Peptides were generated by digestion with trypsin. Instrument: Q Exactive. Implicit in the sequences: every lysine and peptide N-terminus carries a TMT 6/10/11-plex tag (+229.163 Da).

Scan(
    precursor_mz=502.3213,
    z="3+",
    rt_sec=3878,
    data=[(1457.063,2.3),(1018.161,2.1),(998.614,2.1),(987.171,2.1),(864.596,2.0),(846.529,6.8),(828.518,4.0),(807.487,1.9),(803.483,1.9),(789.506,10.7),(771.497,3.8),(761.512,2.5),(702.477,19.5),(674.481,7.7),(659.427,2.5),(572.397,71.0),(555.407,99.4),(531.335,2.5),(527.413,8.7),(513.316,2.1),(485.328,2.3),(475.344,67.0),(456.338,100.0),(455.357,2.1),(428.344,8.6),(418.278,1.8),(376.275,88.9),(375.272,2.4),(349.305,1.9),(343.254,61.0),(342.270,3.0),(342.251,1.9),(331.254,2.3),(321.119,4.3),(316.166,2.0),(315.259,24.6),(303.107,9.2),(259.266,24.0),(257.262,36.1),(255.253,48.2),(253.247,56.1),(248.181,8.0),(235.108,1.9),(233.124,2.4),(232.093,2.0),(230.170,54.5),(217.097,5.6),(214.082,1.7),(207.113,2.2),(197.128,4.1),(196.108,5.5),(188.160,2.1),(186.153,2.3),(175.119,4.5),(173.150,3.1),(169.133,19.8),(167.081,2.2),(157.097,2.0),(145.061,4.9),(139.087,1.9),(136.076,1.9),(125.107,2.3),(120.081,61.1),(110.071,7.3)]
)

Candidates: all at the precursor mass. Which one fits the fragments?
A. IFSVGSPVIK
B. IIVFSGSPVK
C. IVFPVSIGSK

B, sequence IIVFSGSPVK. b and y ions matched: 2 for A, 11 for B and 2 for C.

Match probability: 99%
Explained peaks: 120.081: Imm-F | 145.061: internal-SG | 169.133: internal-PV-CO | 197.128: internal-PV | 207.113: internal-FS-CO | 214.082: internal-SGS-H2O | 217.097: internal-FS-H2O | 230.170: whole tag | 232.093: internal-SGS | 235.108: internal-FS | 315.259: a1 | 343.254: b1 | 376.275: y1 | 428.344: a2 | 456.338: b2 | 475.344: y2 | 527.413: a3 | 555.407: b3 | 572.397: y3 | 659.427: y4 | 674.481: a4 | 702.477: b4 | 761.512: a5 | 771.497: b5-H2O | 789.506: b5 | 803.483: y6 | 828.518: b6-H2O | 846.529: b6